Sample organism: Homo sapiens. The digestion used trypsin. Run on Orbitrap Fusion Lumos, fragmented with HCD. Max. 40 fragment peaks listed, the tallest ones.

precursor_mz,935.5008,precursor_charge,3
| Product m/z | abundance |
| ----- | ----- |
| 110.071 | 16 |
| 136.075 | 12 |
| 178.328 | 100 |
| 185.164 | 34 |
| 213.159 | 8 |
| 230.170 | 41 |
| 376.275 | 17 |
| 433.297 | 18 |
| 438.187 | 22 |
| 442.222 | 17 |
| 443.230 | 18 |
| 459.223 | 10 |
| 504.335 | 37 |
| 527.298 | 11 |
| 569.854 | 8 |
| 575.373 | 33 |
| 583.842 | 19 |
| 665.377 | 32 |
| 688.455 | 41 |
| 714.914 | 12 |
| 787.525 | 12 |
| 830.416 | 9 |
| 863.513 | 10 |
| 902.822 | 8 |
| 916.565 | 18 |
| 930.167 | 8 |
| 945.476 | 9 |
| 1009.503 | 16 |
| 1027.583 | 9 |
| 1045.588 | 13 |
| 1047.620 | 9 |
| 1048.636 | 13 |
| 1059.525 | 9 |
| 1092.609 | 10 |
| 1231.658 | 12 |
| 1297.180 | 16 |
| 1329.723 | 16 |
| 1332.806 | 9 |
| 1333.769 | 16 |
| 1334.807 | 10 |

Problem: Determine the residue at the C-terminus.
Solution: Lysine, i.e. K.

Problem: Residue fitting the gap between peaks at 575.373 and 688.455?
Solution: The observed gap, 113.082, agrees with the residue mass of leucine or isoleucine (L/I), 113.084.

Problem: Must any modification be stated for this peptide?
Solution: Yes - a TMT 6/10/11-plex tag on K10 and a TMT 6/10/11-plex tag on K21.

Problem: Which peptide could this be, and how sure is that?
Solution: VIMDYESLEK(+229.16)ANHEEVLAAGK(+229.16)
How sure: firm, 99%

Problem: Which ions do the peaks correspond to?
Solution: y5 (688.455), whole tag (230.170), y3 (504.335), a2 (185.164), y4 (575.373), y2 (433.297), y7 (916.565), y1 (376.275), H immonium (110.071), Y immonium (136.075), y6 (787.525), b4 (459.223), y15²⁺ (1027.583), b2 (213.159)

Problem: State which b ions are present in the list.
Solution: b2 and b4.

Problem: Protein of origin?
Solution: Purine nucleoside phosphorylase (PNP, P00491), residues 245 to 265.

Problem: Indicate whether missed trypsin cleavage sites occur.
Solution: After K10; 1 in total.